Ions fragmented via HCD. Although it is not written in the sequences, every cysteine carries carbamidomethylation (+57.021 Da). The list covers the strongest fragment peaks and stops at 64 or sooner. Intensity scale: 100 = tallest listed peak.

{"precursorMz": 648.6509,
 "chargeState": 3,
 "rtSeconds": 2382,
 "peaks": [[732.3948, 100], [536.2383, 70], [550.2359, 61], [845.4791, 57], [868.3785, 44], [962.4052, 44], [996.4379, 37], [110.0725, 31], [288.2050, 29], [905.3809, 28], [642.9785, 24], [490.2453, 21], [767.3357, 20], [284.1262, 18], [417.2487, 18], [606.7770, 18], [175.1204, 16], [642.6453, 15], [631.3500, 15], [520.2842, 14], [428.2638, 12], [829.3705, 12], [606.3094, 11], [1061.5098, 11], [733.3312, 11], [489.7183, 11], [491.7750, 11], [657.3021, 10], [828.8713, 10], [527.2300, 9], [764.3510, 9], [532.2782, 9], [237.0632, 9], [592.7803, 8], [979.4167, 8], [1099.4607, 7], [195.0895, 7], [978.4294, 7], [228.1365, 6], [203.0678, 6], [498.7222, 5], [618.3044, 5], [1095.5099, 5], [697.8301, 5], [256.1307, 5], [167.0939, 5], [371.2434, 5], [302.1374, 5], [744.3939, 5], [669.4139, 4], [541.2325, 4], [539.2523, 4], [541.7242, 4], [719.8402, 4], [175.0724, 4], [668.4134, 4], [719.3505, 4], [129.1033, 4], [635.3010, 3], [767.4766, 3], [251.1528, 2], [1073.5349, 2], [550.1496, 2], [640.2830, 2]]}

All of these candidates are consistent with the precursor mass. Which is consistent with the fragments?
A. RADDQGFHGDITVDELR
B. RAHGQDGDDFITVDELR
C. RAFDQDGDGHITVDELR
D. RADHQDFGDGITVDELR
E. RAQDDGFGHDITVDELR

Option C. The matched b and y ions number 13 for A, 14 for B, 21 for C, 13 for D and 13 for E.

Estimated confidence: near certain
What each peak is:
| m/z | ion |
|---|---|
| 175.1204 | y1 +R |
| 288.2050 | y2 +L |
| 417.2487 | y3 +E |
| 532.2782 | y4 +D |
| 631.3500 | y5 +V |
| 732.3948 | y6 +T |
| 845.4791 | y7 +I |
| 491.7750 | y8^2+ +H |
| 520.2842 | y9^2+ +G |
| 606.3094 | y11^2+ +GD |
| 490.2453 | b4 |
| 618.3044 | b5 +Q |
| 733.3312 | b6 +D |
| 905.3809 | b8 +GD |
| 962.4052 | b9 +G |
| 1099.4607 | b10 +H |
| 550.2359 | b10^2+ |
| 606.7770 | b11^2+ +I |
| 657.3021 | b12^2+ +T |
| 764.3510 | b14^2+ +VD |
| 828.8713 | b15^2+ +E |
| 541.2325 | b10-H2O^2+ |
| 541.7242 | b10-NH3^2+ |
| 697.8301 | b13-H2O^2+ |
| 642.6453 | precursor-H2O^3+ |
| 642.9785 | precursor-NH3^3+ |
| 167.0939 | internal GH-CO |
| 195.0895 | internal GH |
| 251.1528 | internal HI |
| 110.0725 | immonium H |
| 829.3705 | b15^2+ isotope |